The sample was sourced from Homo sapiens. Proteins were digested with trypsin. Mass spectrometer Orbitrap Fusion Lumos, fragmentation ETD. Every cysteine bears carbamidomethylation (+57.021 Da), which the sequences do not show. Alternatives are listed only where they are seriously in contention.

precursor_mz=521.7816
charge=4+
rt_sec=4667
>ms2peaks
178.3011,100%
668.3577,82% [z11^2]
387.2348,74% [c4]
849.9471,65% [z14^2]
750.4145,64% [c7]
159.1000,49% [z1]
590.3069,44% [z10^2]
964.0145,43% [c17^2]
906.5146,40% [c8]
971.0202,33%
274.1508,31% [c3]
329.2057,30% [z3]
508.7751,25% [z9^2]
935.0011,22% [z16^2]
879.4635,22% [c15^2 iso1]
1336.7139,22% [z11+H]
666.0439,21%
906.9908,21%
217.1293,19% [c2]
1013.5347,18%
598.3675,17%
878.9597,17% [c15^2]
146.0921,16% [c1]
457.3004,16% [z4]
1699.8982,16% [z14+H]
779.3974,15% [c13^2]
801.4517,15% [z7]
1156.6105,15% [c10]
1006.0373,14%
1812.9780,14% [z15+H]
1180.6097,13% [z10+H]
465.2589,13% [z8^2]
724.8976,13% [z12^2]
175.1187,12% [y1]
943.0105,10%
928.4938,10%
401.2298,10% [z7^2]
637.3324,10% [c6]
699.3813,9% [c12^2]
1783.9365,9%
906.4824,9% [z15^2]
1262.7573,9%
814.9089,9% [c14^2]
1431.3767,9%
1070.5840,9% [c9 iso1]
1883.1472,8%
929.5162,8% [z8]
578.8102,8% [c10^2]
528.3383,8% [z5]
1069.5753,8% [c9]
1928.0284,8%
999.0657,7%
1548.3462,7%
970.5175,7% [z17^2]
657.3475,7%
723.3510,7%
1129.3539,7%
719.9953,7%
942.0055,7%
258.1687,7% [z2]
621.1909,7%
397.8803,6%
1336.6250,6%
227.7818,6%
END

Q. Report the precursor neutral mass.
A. The expression (m/z − 1.00728) × 4 evaluates to 2083.097 Da.

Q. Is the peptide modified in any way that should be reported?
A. The answer is no.

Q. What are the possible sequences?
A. QAGLSYIRYSQICAKAVR
Posterior probability: 99%
Runners-up: none found

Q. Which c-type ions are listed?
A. c1, c2, c3, c4, c6, c7, c8, c9, c10, c12, c13, c14, c15 and c17.

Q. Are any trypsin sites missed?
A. 2 (after R8 and K15).